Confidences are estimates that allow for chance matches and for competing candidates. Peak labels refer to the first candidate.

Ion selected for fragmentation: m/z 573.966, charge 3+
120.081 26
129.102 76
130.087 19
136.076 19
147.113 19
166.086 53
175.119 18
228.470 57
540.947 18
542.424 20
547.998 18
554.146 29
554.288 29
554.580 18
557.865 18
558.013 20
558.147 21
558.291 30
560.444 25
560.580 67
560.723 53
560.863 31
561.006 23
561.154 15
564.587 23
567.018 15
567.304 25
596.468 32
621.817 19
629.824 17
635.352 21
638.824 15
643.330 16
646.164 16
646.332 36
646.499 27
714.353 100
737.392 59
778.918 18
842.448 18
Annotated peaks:
175.119 → y1 +R
714.353 → y6
842.448 → y7 +K
635.352 → y11 2+
737.392 → y13 2+ +GF
540.947 → y14 3+ +M[+15.9949]
120.081 → immonium F
Putative IDs:
1. VM[+15.9949]GFLADKKPEQGQR: fairly high, 90%
Calculated mass: 1718.8774 Da; Explained intensity: 22%; Bond coverage: 6 of 14; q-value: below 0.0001; Residues whose order the peaks leave open: G3-F4, L5-K8, P10-Q14

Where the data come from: The origin of the sample is Homo sapiens. The sample: strain: HEK-293T; material: nuclear extract; extract: mNeonGreen-Trap immunoprecipitation. The digestion used trypsin. Data were collected with HCD fragmentation on Orbitrap Exploris 480.